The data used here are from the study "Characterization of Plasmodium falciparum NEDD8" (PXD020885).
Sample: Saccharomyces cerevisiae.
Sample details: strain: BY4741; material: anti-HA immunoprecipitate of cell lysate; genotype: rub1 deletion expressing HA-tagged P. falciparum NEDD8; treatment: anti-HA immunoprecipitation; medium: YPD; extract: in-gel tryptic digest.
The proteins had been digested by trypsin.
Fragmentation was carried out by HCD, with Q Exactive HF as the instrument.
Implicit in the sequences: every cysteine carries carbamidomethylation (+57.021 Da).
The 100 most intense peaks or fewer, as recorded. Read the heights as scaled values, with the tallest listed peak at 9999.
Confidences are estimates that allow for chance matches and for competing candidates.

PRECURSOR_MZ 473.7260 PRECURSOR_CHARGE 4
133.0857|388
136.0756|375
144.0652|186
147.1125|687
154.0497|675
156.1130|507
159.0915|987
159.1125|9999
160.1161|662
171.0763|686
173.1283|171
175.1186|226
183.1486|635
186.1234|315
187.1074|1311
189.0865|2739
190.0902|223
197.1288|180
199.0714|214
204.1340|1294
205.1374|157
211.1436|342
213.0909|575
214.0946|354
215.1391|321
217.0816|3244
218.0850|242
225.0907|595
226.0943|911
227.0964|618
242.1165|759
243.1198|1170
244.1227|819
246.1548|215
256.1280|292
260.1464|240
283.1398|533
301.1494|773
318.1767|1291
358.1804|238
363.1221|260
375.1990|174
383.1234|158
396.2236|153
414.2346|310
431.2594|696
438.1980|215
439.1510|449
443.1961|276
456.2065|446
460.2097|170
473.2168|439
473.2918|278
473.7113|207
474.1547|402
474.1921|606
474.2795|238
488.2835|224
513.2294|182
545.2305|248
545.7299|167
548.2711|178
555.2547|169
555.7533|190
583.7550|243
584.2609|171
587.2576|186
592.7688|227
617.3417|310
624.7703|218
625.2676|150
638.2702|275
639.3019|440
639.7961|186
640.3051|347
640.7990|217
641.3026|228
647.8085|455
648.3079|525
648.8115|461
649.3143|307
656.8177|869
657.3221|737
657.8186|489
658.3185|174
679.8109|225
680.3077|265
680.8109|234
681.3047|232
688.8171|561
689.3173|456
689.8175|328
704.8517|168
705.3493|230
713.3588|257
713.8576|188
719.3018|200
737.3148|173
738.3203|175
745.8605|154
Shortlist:
  SVSELPIMHQDWLNGK with a potassium ion in place of a proton (+37.956 Da) (unlocalised) (confidence 0.90)
Measured neutral mass: 1890.875 Da
Fragment matches:
147.1125	y1
159.0915	Imm-W
159.1125	a2
160.1161	a2 13C
183.1486	int. LP-CO
186.1234	y2-H2O
187.1074	b2
189.0865	int. SE-CO
190.0902	int. SE-CO 13C
199.0714	int. SE-H2O
204.1340	y2
205.1374	y2 13C
211.1436	int. LP
217.0816	int. SE
218.0850	int. SE 13C
256.1280	b3-H2O
301.1494	y3-NH3
318.1767	y3
414.2346	y4-NH3
431.2594	y4
617.3417	y5
638.2702	b11(2+)
679.8109	y11-H2O(2+)
680.3077	y11-NH3(2+)
680.8109	y11-NH3(2+) 13C
688.8171	y11(2+)
689.3173	y11(2+) 13C
689.8175	y11(2+) 13C2